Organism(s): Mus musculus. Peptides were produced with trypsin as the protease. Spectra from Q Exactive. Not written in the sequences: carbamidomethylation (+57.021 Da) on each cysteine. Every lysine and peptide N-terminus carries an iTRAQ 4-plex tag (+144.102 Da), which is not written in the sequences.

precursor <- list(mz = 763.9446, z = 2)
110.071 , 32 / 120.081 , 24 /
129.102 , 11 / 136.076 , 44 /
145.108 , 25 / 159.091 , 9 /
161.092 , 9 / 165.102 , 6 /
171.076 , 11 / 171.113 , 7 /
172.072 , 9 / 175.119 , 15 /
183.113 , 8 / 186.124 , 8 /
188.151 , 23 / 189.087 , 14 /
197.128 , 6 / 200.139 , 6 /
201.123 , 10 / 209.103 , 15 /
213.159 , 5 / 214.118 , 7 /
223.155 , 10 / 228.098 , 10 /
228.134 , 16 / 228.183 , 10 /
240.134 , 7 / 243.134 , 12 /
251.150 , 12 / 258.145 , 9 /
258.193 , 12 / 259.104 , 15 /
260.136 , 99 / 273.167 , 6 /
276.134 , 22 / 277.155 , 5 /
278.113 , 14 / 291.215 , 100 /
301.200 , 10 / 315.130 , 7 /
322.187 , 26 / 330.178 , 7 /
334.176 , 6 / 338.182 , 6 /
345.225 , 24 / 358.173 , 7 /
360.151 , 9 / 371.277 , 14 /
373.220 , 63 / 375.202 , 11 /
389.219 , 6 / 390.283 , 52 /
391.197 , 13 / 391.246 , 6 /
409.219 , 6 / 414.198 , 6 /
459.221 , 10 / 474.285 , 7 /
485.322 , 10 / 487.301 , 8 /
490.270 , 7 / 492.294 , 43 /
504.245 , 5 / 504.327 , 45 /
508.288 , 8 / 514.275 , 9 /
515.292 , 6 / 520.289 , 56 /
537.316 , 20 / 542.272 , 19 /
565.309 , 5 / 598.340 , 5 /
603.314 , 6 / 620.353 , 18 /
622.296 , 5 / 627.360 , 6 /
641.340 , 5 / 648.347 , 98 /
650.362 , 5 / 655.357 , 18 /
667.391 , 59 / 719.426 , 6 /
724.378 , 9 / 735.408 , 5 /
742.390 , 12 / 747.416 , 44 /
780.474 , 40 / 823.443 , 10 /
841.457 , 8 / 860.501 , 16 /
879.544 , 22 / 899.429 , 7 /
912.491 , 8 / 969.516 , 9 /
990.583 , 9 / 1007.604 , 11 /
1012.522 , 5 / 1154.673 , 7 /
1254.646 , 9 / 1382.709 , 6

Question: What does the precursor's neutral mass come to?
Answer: 1525.875 Da, obtained as 2 × (m/z − 1.00728).

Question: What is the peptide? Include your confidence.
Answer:
- DLFQVIYNVK | almost certain

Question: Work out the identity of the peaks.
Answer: y1 = 291.215; y2 = 390.283; y3 = 504.327; y4 = 667.391; y5 = 780.474; y6 = 879.544; y7 = 1007.604; y8 = 1154.673; b1 = 260.136; b2 = 373.220; b3 = 520.289; b4 = 648.347; b5 = 747.416; b6 = 860.501; y3-NH3 = 487.301; y4-NH3 = 650.362; y7-NH3 = 990.583; a2 = 345.225; a3 = 492.294; a4 = 620.353; a5 = 719.426; int(NV-CO) = 186.124; int(QV-CO) = 200.139; int(VI) = 213.159; int(NV) = 214.118; int(QV) = 228.134; int(FQ) = 276.134; int(IY) = 277.155; int(YN) = 278.113; int(FQV) = 375.202; int(LFQ) = 389.219; int(IYN) = 391.197; int(VIYN) = 490.270; immonium F = 120.081; immonium Y = 136.076; tag ion = 145.108

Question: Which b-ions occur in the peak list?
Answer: b1, b2, b3, b4, b5 and b6.

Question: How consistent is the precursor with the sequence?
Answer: m/z calculated: 763.9447. Resulting error: -0.1 ppm.

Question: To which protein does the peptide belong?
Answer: Disabled homolog 2 (Dab2, P98078), residues 164 to 173.